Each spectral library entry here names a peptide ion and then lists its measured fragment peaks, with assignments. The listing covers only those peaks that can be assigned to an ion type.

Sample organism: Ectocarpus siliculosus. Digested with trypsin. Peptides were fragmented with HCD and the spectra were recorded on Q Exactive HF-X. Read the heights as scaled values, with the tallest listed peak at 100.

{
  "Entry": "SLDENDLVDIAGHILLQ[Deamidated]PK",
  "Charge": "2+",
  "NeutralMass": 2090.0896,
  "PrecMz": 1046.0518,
  "mz": [173.129, 201.124, 226.156, 244.166, 316.154, 355.199, 486.297, 599.376, 656.254, 657.236, 674.262, 770.325, 787.346, 906.548, 977.572, 1090.661, 1205.692, 1304.764, 1417.861, 1532.854, 1847.949],
  "I": [20, 21, 14, 100, 18, 27, 12, 17, 15, 20, 29, 15, 12, 32, 34, 21, 84, 49, 19, 14, 28],
  "annotation": ["a2", "b2", "y2-H2O", "y2", "b3", "y3-H2O", "y4", "y5", "b6-H2O", "b6-NH3", "b6", "b7-NH3", "b7", "y8", "y9", "y10", "y11", "y12", "y13", "y14", "b17"]
}
Chance of being right: 0.98

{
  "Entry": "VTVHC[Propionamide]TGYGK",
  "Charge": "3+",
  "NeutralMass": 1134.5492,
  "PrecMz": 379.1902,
  "mz": [84.081, 101.107, 110.072, 129.103, 130.087, 136.076, 147.113, 173.129, 183.113, 187.107, 201.124, 204.134, 418.690, 518.747, 525.267, 699.315, 836.371],
  "I": [100, 5, 16, 74, 30, 13, 50, 15, 4, 3, 8, 6, 21, 4, 4, 7, 4],
  "annotation": ["Imm-K-NH3", "Imm-K", "Imm-H", "y1-H2O", "y1-NH3", "Imm-Y", "y1", "a2", "b2-H2O", "y2-NH3", "b2", "y2", "y7++", "y9++", "y5", "y6", "y7"]
}
Chance of being right: 0.90